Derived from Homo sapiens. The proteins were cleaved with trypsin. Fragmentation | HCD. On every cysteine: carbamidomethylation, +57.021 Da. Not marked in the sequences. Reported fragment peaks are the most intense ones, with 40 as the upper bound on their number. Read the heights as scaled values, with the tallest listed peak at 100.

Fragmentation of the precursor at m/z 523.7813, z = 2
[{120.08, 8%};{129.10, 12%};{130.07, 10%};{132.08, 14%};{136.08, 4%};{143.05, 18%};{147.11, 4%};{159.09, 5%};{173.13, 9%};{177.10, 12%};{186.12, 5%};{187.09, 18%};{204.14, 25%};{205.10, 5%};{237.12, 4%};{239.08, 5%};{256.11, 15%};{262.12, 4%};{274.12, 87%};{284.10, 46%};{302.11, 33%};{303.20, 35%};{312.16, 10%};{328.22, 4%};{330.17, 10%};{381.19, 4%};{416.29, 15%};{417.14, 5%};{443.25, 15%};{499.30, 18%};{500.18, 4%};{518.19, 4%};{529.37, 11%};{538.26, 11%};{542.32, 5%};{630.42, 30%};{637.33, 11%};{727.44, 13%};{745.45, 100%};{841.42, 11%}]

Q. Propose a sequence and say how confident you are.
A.
  DWN[+0.9840]TLIVGK (0.99)

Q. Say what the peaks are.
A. 129.10 -> y1-18, 147.11 -> y1, 159.09 -> imm W, 186.12 -> y2-18, 204.14 -> y2, 274.12 -> a2, 284.10 -> b2-18, 302.11 -> b2, 303.20 -> y3, 312.16 -> int. N[+0.9840]TL-18, 328.22 -> int. TLI, 330.17 -> int. N[+0.9840]TL, 416.29 -> y4, 417.14 -> b3, 443.25 -> int. N[+0.9840]TLI, 500.18 -> b4-18, 518.19 -> b4, 529.37 -> y5, 630.42 -> y6, 727.44 -> y7-18, 745.45 -> y7

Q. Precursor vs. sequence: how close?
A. The calculated m/z is 523.7795, so the error is +3.5 ppm.

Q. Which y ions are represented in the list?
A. y1, y2, y3, y4, y5, y6 and y7.